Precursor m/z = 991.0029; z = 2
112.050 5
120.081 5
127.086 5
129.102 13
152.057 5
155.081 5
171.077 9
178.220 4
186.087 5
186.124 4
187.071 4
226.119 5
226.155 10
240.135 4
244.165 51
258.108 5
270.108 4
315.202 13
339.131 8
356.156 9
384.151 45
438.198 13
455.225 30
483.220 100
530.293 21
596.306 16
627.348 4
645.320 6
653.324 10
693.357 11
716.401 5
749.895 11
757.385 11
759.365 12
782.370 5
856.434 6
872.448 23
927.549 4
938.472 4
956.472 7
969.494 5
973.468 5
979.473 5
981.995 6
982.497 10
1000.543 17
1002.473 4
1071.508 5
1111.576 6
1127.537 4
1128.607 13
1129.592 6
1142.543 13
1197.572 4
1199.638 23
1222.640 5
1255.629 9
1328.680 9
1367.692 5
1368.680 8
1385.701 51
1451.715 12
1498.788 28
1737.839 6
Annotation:
ion	m/z
y2 +PK	244.165
y3 +A	315.202
y5 +SQ	530.293
y6 +D	645.320
y7 +N	759.365
y8 +L	872.448
y9 +K	1000.543
y10 +Q	1128.607
y11 +A	1199.638
y12 +E	1328.680
y13 +G	1385.701
y13^2	693.357
y14 +L	1498.788
y14^2	749.895
b3 +[-17.0265]-QSA	270.108
b4 +N	384.151
b5 +V	483.220
b6 +L	596.306
b7 +G	653.324
b8 +E	782.370
b12	1222.640
b14 +ND	1451.715
b17 +SQA	1737.839
y1-H2O	129.102
y2-H2O	226.155
y10-NH3	1111.576
y13-H2O	1367.692
y13-NH3	1368.680
a2	171.077
a4	356.156
a5	455.225
p-H2O^2	981.995
p-NH3^2	982.497
internal AN	186.087
internal GE	187.071
internal GEA	258.108
Proposed sequence: [-17.0265]-QSANVLGEAQKLNDSQAPK
Chance of being right: 99%
Mods: cyclisation to pyroglutamate on the N-terminus
Elemental formula: C83H137N25O31
Theoretical neutral mass: 1979.9912 Da
Error: +0.0 ppm
Share of listed intensity explained: 79%
Backbone bonds with an ion: 14 of 18
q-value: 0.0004
Protein's organism: Staphylococcus aureus
Observed mass: 1979.991 Da
Order not fixed by the main ion series: Q1-A3, S15-Q16, P18-K19

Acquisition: Species of origin: Homo sapiens. Experimental condition: extract: HLA-I bound peptides (immunoprecipitation). The spectra come from peptides that were not subjected to protease digestion. The instrument was Orbitrap Fusion Lumos, and the fragmentation method was HCD.